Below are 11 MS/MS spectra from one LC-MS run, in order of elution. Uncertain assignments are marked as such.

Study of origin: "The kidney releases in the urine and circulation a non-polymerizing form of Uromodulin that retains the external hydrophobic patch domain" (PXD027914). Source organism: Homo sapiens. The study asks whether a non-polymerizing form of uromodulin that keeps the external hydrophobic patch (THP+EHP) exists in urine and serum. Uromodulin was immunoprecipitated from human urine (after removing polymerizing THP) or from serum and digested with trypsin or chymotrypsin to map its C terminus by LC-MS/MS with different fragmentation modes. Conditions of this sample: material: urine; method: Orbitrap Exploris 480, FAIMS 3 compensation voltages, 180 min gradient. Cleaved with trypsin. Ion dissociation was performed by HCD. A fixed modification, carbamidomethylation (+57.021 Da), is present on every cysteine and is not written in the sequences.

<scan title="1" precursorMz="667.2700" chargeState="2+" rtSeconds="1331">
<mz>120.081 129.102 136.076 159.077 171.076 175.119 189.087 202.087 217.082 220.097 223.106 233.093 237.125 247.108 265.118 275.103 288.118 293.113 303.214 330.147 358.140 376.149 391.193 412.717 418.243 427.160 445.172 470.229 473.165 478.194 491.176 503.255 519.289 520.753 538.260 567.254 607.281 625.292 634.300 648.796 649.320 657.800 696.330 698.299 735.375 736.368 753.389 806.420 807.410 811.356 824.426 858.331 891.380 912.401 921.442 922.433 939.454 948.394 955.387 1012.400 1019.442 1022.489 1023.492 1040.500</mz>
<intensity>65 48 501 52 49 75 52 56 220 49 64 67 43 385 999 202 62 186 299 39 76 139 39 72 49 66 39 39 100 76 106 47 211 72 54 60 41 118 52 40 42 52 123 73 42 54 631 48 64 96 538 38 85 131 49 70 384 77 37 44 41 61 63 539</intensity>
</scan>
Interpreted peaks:
175.119 → y1 +R
567.254 → y5
698.299 → y6 +M
858.331 → y7 +C
955.387 → y8 +P
478.194 → y8 2+
1012.400 → y9 +G
503.255 → y5-CH4SO
634.300 → y6-CH4SO
891.380 → y8-CH4SO
1019.442 → y10-CH4SO
233.093 → b2-H2O
223.106 → a2
136.076 → imm Y
Best candidate: YSAGPCMGM[+15.9949]TSR, 0.80

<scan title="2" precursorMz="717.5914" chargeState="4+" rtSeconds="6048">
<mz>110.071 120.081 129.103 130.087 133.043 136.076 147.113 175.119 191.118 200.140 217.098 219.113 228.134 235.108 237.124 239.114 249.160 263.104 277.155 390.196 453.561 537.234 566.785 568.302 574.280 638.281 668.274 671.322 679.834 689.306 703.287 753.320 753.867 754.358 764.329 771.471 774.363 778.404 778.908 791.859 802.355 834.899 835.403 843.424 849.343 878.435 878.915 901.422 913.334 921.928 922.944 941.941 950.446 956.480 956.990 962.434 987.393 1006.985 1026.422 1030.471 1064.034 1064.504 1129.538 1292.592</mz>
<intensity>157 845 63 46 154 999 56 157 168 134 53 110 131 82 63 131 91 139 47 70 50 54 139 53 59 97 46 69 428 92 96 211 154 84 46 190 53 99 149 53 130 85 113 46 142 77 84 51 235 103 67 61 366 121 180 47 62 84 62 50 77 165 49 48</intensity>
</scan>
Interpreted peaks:
175.119 → y1 +R
566.785 → y9 2+
679.834 → y11 2+ +PE
453.561 → y11 3+
834.899 → y13 2+ +YF
921.928 → y15 2+ +SS
950.446 → y16 2+ +G
1006.985 → y17 2+ +I
835.403 → y21 3+
263.104 → b2 +FN[+0.9840]
671.322 → y11-NH3 2+
941.941 → y16-NH3 2+
235.108 → a2
200.140 → int. IN-CO
228.134 → int. IN
249.160 → int. YI-CO
277.155 → int. YI
537.234 → int. YFPE
110.071 → imm H
120.081 → imm F
136.076 → imm Y
Best candidate: FN[+0.9840]TTYINIGSSYFPEHGYFRAPER, 0.75; or FNTTYIN[+0.9840]IGSSYFPEHGYFRAPER, 0.10
The site of the modification is ambiguous.

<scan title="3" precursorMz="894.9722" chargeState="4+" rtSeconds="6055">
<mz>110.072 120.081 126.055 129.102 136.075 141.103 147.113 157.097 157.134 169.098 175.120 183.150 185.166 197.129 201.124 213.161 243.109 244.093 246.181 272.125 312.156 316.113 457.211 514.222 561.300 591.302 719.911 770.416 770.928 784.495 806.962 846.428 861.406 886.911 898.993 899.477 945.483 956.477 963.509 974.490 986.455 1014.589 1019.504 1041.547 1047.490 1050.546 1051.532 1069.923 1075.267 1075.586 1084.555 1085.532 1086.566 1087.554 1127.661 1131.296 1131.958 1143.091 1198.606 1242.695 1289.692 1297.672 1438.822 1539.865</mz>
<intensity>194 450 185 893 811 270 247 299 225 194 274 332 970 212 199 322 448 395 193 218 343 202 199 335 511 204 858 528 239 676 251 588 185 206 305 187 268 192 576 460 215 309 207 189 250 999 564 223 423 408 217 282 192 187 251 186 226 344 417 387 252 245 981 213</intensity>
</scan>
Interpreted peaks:
147.113 → y1 +K
246.181 → y2 +V
784.495 → y7
1014.589 → y9 +TE
1127.661 → y10 +L
1242.695 → y11 +N[+0.9840]
1438.822 → y13 +PV
719.911 → y13 2+
1539.865 → y14 +T
898.993 → y17 2+ +GEA
963.509 → y18 2+ +E
1041.547 → y29 3+
213.161 → b2 +VL
1019.504 → b19 2+
129.102 → y1-H2O
185.166 → a2
244.093 → int. ADG
312.156 → int. PVN[+0.9840]
316.113 → int. EGE
Best candidate: VLNQELRADGTVNQIEGEATPVN[+0.9840]LTEPAKLEVK, 0.90

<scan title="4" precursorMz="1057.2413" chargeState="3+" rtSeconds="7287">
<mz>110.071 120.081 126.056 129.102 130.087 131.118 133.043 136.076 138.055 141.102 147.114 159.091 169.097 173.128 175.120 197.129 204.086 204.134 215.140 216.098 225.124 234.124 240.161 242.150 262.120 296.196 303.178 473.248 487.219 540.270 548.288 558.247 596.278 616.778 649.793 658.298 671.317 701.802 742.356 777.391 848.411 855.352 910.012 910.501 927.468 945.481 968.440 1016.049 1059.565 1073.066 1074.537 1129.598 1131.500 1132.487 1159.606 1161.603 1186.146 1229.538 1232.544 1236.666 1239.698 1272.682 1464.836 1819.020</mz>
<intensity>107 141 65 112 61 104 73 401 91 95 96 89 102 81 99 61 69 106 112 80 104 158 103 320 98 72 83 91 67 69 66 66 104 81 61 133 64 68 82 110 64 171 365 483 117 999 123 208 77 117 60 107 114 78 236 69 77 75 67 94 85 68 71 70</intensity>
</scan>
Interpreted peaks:
147.114 → y1 +K
1239.698 → y10
1464.836 → y12 +PK
1819.020 → y16
910.012 → y16 2+
1016.049 → y18 2+ +PD
1073.066 → y19 2+ +N
1129.598 → y20 2+ +L
1186.146 → y21 2+ +L
242.150 → b2 +IQ
1236.666 → b11
129.102 → y1-H2O
130.087 → y1-NH3
225.124 → b2-NH3
159.091 → imm W
Best candidate: IQLEN[+0.9840]VTLLNPDPAEGPKPRPAVWLSWK, 0.45; or IQLENVTLLNPDPAEGPKPRPAVWLSWK with an M+1 precursor, 0.40
The 1 Da shift has two readings: isotope or deamidation.

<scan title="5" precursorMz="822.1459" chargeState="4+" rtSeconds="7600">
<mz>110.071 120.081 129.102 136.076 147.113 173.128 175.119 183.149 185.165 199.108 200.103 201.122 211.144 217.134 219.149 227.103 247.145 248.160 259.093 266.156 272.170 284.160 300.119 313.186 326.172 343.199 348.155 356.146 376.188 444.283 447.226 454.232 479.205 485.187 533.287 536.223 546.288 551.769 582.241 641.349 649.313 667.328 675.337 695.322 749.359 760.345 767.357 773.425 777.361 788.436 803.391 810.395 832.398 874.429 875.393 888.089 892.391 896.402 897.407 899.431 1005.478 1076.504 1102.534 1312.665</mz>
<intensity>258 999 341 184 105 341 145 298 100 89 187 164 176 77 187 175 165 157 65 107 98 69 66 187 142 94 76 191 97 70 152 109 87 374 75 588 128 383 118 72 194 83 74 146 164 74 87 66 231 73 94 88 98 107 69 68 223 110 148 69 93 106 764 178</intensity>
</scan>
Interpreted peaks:
175.119 → y1 +R
479.205 → y4 +GSC
536.223 → y5 +G
649.313 → y6 +L
777.361 → y7 +Q
892.391 → y8 +D
1005.478 → y9 +L
1102.534 → y10 +P
551.769 → y10 2+
1312.665 → y12 +PI
247.145 → b2 +VF
376.188 → b3 +E
447.226 → b4 +A
546.288 → b5 +V
675.337 → b6 +E
803.391 → b7 +Q
874.429 → b8 +A
1076.504 → b10 +SN[+0.9840]
760.345 → y7-NH3
219.149 → a2
183.149 → int. PI-CO
199.108 → int. PE-CO
200.103 → int. QA
211.144 → int. PI
227.103 → int. PE
259.093 → int. EE
326.172 → int. PLD
343.199 → int. LTQ
348.155 → int. FEA
356.146 → int. PEE
454.232 → int. PLDQ
485.187 → int. PEEE
582.241 → int. PEEEP
695.322 → int. PEEEPI
120.081 → imm F
Best candidate: VFEAVEQASN[+0.9840]LTQAPEEEPIPLDQLGGSCR, 0.75; or VFEAVEQASNLTQ[+0.9840]APEEEPIPLDQLGGSCR, 0.10
The site of the modification is ambiguous.

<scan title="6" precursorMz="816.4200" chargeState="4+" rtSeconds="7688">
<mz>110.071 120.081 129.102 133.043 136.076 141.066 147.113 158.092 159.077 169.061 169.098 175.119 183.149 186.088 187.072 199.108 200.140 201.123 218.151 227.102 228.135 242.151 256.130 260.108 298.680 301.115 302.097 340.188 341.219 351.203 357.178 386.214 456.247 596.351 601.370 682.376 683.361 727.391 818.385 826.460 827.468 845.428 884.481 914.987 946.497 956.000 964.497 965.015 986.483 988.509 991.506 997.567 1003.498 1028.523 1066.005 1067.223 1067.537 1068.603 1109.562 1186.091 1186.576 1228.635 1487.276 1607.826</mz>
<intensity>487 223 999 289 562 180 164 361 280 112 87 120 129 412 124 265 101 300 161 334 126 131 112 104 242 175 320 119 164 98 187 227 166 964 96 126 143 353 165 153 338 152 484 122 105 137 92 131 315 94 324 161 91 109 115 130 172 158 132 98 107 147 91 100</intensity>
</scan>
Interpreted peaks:
175.119 → y1 +R
386.214 → y4 +GPG
596.351 → y6 +PL
298.680 → y6 2+
727.391 → y7 +M
826.460 → y8 +V
986.483 → y9 +C
1109.562 → y20 2+
682.376 → b7
845.428 → b8 +Y
946.497 → b9 +T
964.497 → b18 2+
158.092 → y1-NH3
351.203 → b4-H2O
956.000 → b18-NH3 2+
183.149 → a2
256.130 → int. PAS
133.043 → imm C(cam)
136.076 → imm Y
Best candidate: LPASLAEYTVTQLRPN[+0.9840]ATYSVCVMPLGPGR, 0.75; or LPASLAEYTVTQ[+0.9840]LRPNATYSVCVMPLGPGR, 0.15

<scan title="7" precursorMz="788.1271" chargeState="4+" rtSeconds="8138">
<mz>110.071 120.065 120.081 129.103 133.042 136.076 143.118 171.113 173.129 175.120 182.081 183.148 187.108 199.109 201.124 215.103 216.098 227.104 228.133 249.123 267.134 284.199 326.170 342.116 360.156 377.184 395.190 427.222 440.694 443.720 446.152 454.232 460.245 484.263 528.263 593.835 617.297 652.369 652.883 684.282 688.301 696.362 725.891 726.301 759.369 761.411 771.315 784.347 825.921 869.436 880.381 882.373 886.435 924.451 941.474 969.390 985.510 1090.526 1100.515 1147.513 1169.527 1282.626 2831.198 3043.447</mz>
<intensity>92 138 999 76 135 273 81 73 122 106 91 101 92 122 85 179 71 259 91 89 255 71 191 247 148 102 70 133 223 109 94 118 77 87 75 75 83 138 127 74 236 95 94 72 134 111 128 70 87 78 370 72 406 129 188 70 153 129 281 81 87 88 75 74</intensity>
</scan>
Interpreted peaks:
175.120 → y1 +R
726.301 → y5
880.381 → y7 +PG
440.694 → y7 2+
1090.526 → y9 +PL
171.113 → b2 +AV
284.199 → b3 +I
143.118 → a2
228.133 → int. AVG
110.071 → imm H
120.081 → imm F
133.042 → imm C(cam)
136.076 → imm Y
Best candidate: AVIFFGDQEHPN[+0.9840]VTEFAVGPLPGPCYMR, 0.45; or AVIFFGDQ[+0.9840]EHPNVTEFAVGPLPGPCYMR, 0.10

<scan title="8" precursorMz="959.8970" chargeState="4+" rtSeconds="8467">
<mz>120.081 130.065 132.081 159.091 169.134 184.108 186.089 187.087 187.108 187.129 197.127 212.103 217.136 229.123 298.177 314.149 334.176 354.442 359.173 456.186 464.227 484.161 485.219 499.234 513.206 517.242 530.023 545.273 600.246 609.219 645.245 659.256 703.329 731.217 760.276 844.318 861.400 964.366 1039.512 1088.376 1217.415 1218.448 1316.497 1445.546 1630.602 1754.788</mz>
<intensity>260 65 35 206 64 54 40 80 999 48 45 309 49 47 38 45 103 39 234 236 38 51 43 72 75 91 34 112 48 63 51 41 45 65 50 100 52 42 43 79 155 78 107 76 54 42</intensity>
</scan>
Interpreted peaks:
187.108 → y2 +PA
334.176 → y3 +F
545.273 → y5 +PN
703.329 → y7 +GT
484.161 → b4
731.217 → b6 +SC
844.318 → b7 +L
1088.376 → b9 +DE
1217.415 → b10 +E
609.219 → b10 2+
1316.497 → b11 +V
1445.546 → b12 +E
1630.602 → b14 +GQ
169.134 → int. PV-CO
184.108 → int. PN-CO
186.089 → int. GQ
197.127 → int. PV
212.103 → int. PN
298.177 → int. PVT
359.173 → int. PNF
456.186 → int. PGWD
120.081 → imm F
159.091 → imm W
Best candidate: GCHESCLDEEVEGQGFCSGPGWDPVTGWGTPNFPA, 0.90

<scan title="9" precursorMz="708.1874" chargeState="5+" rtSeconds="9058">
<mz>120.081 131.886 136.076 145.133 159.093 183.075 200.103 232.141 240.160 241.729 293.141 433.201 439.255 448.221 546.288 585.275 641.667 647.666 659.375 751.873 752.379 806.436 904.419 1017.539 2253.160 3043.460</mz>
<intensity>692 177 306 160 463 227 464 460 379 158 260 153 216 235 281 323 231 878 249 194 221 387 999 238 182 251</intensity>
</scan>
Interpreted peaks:
433.201 → y3 +EER
546.288 → y4 +I
659.375 → y5 +L
806.436 → y6 +F
200.103 → b2 +AQ
183.075 → b2-NH3
120.081 → imm F
Best candidate: AQIIN[+0.9840]DAFNLASAHKVPVTLALNNTLFLIEER, 0.20; or AQIINDAFN[+0.9840]LASAHKVPVTLALNNTLFLIEER, 0.20; or AQIINDAFNLASAHKVPVTLALN[+0.9840]NTLFLIEER, 0.10; or AQIINDAFNLASAHKVPVTLALNN[+0.9840]TLFLIEER, 0.10

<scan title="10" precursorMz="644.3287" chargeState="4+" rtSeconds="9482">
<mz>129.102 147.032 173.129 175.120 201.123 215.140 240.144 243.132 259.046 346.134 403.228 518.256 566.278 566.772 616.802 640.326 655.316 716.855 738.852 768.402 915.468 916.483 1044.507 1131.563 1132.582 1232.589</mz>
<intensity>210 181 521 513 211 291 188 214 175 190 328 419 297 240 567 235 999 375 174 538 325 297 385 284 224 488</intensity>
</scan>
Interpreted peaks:
175.120 → y1 +R
403.228 → y3 +ID
518.256 → y4 +D
655.316 → y5 +H
768.402 → y6 +I
915.468 → y7 +F
1044.507 → y8 +E
1131.563 → y9 +S
566.278 → y9 2+
1232.589 → y10 +T
616.802 → y10 2+
716.855 → y12 2+ +SL
201.123 → b2 +VT
640.326 → b6-H2O
173.129 → a2
215.140 → int. LT
243.132 → int. IE
Best candidate: VTQN[+0.9840]LTLIEESLTSEFIHDIDR, 0.75; or VTQ[+0.9840]NLTLIEESLTSEFIHDIDR, 0.15

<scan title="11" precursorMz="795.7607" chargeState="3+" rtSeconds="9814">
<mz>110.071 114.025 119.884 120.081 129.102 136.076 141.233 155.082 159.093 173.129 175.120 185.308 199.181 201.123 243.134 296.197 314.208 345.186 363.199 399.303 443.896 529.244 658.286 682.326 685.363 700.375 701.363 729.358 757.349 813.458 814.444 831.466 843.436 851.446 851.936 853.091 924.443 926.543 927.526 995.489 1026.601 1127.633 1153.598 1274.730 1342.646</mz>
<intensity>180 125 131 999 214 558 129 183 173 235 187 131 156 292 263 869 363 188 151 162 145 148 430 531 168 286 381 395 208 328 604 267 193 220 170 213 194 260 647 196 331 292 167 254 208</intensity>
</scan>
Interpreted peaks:
175.120 → y1 +R
363.199 → y3 +TS
701.363 → y6 +N[-17.0265]QL
814.444 → y7 +L
927.526 → y8 +I
1026.601 → y9 +V
1127.633 → y10 +T
1274.730 → y11 +F
201.123 → b2 +LS
314.208 → b3 +L
685.363 → b6 +LEE
345.186 → y3-H2O
296.197 → b3-H2O
1342.646 → b13-NH3
173.129 → a2
155.082 → int. PG
243.134 → int. LE
120.081 → imm F
Best candidate: LSLLEEPGNGTFTVILN[-17.0265]QLTSR, 0.50; or LSLLEEPGNGTFTVILNQ[-17.0265]LTSR, 0.20
The site of the modification is ambiguous.